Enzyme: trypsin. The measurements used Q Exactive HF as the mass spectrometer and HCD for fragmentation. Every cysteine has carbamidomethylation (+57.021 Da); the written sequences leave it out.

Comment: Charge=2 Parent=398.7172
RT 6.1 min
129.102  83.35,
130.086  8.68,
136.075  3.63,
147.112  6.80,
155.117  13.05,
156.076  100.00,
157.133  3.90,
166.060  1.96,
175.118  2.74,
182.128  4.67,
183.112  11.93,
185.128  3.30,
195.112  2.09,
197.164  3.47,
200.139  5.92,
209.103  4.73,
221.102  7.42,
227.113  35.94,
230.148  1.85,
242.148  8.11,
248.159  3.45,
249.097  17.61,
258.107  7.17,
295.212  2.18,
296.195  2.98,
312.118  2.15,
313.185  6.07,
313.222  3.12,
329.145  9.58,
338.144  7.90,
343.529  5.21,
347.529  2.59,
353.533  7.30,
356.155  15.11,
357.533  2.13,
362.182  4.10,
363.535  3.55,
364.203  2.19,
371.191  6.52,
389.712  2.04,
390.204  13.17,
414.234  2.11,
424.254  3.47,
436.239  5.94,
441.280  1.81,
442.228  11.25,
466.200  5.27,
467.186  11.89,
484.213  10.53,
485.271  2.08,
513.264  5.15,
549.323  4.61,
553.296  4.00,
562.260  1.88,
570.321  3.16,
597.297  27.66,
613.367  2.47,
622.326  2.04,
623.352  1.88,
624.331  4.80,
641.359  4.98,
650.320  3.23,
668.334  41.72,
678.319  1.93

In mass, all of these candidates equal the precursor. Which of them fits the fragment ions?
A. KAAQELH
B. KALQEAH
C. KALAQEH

It's B: KALQEAH. b and y ions with a match: 5 for A, 11 for B and 7 for C.

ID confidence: high, 99%
Identified fragments:
- 156.076: y1
- 157.133: internal-AL-CO
- 182.128: b2-H2O
- 183.112: b2-NH3
- 185.128: internal-AL
- 200.139: b2
- 209.103: y2-H2O
- 227.113: y2
- 242.148: internal-LQ
- 258.107: internal-QE
- 295.212: b3-H2O
- 296.195: b3-NH3
- 313.185: internal-ALQ
- 313.222: b3
- 329.145: internal-QEA
- 338.144: y3-H2O
- 356.155: y3
- 371.191: internal-LQE
- 389.712: parent-H2O++
- 390.204: parent-NH3++
- 424.254: b4-NH3
- 441.280: b4
- 442.228: internal-ALQE
- 466.200: y4-H2O
- 467.186: y4-NH3
- 484.213: y4
- 553.296: b5-NH3
- 570.321: b5
- 597.297: y5
- 613.367: a6
- 623.352: b6-H2O
- 624.331: b6-NH3
- 641.359: b6
- 650.320: y6-H2O
- 668.334: y6